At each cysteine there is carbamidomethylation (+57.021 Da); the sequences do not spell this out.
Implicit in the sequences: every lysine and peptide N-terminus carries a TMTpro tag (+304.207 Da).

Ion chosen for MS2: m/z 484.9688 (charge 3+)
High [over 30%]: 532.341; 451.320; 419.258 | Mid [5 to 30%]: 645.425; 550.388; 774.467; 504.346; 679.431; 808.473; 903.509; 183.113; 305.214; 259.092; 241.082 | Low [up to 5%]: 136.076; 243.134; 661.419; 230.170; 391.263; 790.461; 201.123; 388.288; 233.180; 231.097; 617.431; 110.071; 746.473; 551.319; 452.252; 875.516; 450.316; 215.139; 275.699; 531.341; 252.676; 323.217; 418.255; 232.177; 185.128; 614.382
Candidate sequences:
1. NILEEVK, 80%
2. NIIEEVK, 20%
Explained peaks under the best match:
- int LE-CO, 215.139
- int EE-CO, 231.097
- int EE-H2O, 241.082
- int LE, 243.134
- int EE, 259.092
- y2++, 275.699
- tag ion, 305.214
- a1, 391.263
- b1, 419.258
- y1, 451.320
- a2, 504.346
- b2, 532.341
- y2, 550.388
- a3, 617.431
- b3, 645.425
- y3-H2O, 661.419
- y3, 679.431
- a4, 746.473
- b4, 774.467
- y4-H2O, 790.461
- y4, 808.473
- a5, 875.516
- b5, 903.509

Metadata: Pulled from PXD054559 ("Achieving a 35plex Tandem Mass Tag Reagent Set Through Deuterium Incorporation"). Biological source: Homo sapiens. Sample conditions: material: cells. Proteolysis was carried out with trypsin. Fragmented using HCD.